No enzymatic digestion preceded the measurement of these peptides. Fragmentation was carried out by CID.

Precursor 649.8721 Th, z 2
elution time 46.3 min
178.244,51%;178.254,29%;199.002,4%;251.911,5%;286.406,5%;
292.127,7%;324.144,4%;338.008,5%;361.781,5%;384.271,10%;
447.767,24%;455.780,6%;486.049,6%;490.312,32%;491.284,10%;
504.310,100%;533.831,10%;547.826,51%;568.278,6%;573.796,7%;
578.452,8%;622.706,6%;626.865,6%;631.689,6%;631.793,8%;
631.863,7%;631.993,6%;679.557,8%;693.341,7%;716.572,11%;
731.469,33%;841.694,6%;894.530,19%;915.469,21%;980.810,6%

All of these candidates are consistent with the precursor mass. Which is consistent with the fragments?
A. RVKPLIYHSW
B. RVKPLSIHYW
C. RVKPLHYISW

It is C, RVKPLHYISW.

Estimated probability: 99%
Assigned peaks:
y2	292.127
b3	384.271
b7^2	447.767
b8^2	504.310
b9^2	547.826
y4	568.278
b6	731.469
b7	894.530
y7	915.469